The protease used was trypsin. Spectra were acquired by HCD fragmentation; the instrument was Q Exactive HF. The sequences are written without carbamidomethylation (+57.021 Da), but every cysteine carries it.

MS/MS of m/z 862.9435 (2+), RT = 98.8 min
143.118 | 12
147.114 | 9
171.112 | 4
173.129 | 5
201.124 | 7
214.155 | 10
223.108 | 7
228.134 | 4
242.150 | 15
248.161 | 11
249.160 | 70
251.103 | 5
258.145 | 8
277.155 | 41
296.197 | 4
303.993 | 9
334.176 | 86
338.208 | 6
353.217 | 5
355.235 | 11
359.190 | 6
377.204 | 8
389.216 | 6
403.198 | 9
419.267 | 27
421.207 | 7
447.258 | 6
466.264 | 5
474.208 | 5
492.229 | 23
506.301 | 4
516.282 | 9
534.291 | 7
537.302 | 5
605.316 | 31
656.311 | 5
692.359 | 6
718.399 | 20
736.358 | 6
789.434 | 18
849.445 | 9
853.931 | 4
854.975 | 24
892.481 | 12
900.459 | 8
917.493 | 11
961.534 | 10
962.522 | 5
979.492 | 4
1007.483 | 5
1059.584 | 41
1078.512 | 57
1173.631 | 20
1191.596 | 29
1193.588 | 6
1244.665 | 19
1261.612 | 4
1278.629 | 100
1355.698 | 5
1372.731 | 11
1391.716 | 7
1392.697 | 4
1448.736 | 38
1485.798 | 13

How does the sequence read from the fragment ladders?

For precursor m/z 862.9435 and charge 2+: neutral mass 1723.872 Da.

The y-ion series, read from the C-terminus, with a start of 19.018 (water plus a proton):
y1 147.114: +128.096 = K
y2 248.161: +101.047 = T
y3 377.204: +129.043 = E
y4 492.229: +115.025 = D
y5 605.316: +113.087 = L/I
y6 718.399: +113.083 = L/I
y7 789.434: +71.035 = A
y9 1078.512: +289.078 = a mass that would fit C(+57.02) + E
y10 1191.596: +113.084 = L/I
y11 1278.629: +87.033 = S
y12 1391.716: +113.087 = L/I
y13 1448.736: +57.020 = G
Beyond the last y ion, up to the whole peptide (MH+): 276.14 = a mass that would fit L/I + Y

From the N-terminus, the b series, with one proton (1.007) as its origin:
b2 277.155: +276.148 = a mass that would fit L/I + Y
b3 334.176: +57.021 = G
b4 447.258: +113.082 = L/I
b5 534.291: +87.033 = S
b(n) 1007.483: +473.192 = unidentified residues

Together the steps give <276.148>GLSL<289.078>ALLDETK, with each open stretch written as its mass. I and L are not distinguished.

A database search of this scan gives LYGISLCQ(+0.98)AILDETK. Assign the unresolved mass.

Gap 276.148 -> LY (276.147)
Gap 289.078 -> C(+57.02)Q(+0.98) (289.073)
Peptide mass: 1723.870 Da (calculated).

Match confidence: near certain
Annotation:
y11	1278.629
b3	334.176
a2	249.160
y9	1078.512
b2	277.155
y13	1448.736
y5	605.316
y10	1191.596
a4	419.267
y4	492.229
y6	718.399
y7	789.434
GI-CO internal	143.118
y2	248.161
y1	147.114
b5-H2O	516.282
GIS internal	258.145
y3	377.204
y8-H2O	900.459
b5	534.291
y12	1391.716
IS internal	201.124
YGIS internal	421.207
y3-H2O	359.190
b4	447.258
b9	1007.483
IS-CO internal	173.129
GI internal	171.112
y11-NH3	1261.612
a9	979.492
a5	506.301
prec-H2O²⁺	853.931